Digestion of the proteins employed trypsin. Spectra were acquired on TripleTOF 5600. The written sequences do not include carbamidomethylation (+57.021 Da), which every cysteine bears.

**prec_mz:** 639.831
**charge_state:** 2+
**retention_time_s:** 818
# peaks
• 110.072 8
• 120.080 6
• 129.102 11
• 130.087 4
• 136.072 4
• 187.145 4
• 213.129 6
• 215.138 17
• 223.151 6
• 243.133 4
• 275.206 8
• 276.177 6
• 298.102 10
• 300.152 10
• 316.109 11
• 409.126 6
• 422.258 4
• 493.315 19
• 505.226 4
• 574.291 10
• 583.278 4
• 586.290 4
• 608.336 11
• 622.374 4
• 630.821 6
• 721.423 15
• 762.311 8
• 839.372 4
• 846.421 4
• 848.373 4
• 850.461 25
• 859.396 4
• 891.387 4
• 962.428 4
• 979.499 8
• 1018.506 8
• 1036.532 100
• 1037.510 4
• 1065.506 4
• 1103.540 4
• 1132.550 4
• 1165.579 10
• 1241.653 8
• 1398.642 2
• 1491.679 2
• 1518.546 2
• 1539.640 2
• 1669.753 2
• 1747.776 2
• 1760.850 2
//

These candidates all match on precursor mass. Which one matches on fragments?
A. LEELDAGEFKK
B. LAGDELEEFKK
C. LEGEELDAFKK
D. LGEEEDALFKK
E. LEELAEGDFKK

Option C. The number of matched b and y ions is 6 for A, 4 for B, 11 for C, 7 for D and 5 for E.

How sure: 99%
Ions assigned:
Imm-F: 120.080
y1-18: 129.102
y1-17: 130.087
a2: 215.138
b2: 243.133
y2: 275.206
b3: 300.152
y4: 493.315
y10-18^2+: 574.291
y5: 608.336
p-18^2+: 630.821
y6: 721.423
b8-18: 839.372
y7: 850.461
y8: 979.499
y9-18: 1018.506
y9: 1036.532
b10: 1132.550
y10: 1165.579